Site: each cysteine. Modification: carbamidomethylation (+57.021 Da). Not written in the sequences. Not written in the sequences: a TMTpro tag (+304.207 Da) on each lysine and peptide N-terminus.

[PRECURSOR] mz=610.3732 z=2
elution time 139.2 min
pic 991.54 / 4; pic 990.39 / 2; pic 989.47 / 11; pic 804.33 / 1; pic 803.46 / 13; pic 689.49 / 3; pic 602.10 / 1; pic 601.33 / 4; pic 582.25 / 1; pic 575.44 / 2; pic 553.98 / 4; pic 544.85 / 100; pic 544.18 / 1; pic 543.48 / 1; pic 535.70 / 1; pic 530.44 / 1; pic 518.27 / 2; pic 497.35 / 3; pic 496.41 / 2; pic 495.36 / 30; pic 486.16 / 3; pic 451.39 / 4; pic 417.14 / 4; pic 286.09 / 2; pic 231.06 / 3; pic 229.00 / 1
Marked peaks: y2 +VL (231.06); y3 +W (417.14); b5 (803.46); b6 +W (989.47); precursor-H2O(2+) (601.33); b5+i (804.33); b6+i (990.39)
First choice: LTNGIWVL (0.80) / something unlisted (0.20)
Precursor neutral mass: 1218.732 Da

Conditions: Sample source (organism): Mus musculus. Conditions of this sample: material: retina; mixed conditions: nine mouse strains at 4, 12 and 18 months, both sexes, plus pooled carrier channel. Proteolytic enzyme: trypsin. For these measurements the instrument was Orbitrap Eclipse and fragmentation was done by CID. Fragment masses are of low resolution, good to about 0.5 m/z.